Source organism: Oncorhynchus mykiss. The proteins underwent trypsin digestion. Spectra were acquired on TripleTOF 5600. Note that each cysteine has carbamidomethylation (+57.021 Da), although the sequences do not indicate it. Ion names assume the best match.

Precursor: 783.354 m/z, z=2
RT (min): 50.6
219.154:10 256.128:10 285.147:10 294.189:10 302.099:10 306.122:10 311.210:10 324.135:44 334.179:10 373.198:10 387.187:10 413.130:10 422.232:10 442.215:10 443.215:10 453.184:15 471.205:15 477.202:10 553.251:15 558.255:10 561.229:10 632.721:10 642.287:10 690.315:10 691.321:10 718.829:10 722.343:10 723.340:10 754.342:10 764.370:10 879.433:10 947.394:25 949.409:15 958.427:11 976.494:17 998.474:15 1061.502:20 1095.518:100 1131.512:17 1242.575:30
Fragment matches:
- y2 +FK, 294.19
- y3 +Q, 422.23
- y6 +DGE, 723.34
- y8 +FQ, 998.47
- y9 +P, 1095.52
- y10 +F, 1242.58
- y11^2 +H, 690.32
- y12^2 +G, 718.83
- b3 +EGH, 324.14
- b4 +F, 471.21
- b8, 958.43
- b3-H2O, 306.12
- b4-H2O, 453.18
- int(DGE), 302.10
Putative peptide: EGHFPFQDGEQFK (very high)
Chemical formula: C72H96N18O22; Backbone bonds with an ion: 9 of 12; Neutral mass: 1564.693 Da; Order not shown by the fragments: F6-Q7, G9-E10, F12-K13